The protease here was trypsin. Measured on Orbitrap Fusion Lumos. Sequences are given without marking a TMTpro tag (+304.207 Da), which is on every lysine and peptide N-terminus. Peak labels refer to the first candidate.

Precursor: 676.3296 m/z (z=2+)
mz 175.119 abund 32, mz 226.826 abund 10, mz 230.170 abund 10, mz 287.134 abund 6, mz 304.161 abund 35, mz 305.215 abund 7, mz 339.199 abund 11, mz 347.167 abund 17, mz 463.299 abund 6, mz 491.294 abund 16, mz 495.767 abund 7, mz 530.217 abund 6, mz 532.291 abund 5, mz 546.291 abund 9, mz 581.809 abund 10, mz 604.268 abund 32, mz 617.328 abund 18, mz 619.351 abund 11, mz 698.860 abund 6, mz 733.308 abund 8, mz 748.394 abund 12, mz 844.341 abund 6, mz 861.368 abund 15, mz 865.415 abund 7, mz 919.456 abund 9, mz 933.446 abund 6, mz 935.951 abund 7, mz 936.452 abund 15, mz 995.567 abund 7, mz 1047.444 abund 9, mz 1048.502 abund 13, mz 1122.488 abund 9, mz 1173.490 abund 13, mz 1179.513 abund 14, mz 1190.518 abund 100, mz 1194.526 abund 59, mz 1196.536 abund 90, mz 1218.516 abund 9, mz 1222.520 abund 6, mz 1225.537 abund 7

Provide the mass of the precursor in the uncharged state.
1350.645 Da, found by subtracting 1.00728 from the m/z and multiplying the difference by 2.

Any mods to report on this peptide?
No, there is none to report.

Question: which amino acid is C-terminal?
R, that is, arginine.

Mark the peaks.
175.119 -> y1 | 287.134 -> y2-NH3 | 304.161 -> y2 | 305.215 -> tag ion | 463.299 -> a1 | 491.294 -> b1 | 530.217 -> y4-NH3 | 604.268 -> y5 | 619.351 -> b2 | 733.308 -> y6 | 748.394 -> b3 | 844.341 -> y7-NH3 | 861.368 -> y7 | 919.456 -> b5 | 1048.502 -> b6

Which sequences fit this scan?
WQEGNEER
Estimated probability: 0.99

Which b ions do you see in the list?
b1, b2, b3, b5 and b6.

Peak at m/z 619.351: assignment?
m/z 619.351 = b2; the first 2 residues (WQ), charge 1+.